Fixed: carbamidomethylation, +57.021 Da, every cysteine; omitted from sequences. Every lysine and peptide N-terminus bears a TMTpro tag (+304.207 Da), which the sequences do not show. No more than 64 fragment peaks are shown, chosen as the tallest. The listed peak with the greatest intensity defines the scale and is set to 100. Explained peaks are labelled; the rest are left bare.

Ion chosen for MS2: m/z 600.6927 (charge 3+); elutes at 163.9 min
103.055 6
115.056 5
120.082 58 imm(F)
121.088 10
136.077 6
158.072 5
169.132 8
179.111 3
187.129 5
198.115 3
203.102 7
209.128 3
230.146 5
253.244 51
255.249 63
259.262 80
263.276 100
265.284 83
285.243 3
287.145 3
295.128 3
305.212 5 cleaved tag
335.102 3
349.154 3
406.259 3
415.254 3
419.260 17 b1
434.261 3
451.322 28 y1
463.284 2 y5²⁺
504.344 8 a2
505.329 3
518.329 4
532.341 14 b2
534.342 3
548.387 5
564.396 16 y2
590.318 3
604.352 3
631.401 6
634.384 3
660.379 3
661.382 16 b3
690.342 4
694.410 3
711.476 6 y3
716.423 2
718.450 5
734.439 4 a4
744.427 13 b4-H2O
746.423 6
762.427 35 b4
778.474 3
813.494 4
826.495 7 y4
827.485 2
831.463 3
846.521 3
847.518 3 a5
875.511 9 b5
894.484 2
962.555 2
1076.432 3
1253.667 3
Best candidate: NLETIVDFIK
Conf.: secure
Intensity explained: 31%; Bonds covered: 9 of 9; Termini: one end was not made by the enzyme

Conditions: In terms of species, the sample is from Cricetulus griseus. The sample: run type: fraction series; strain: CHO-K1 GS; material: cells; extract: tryptic peptides, high pH reversed-phase fraction; fraction: fraction 3. The protease used was trypsin. Instrument used: timsTOF Pro.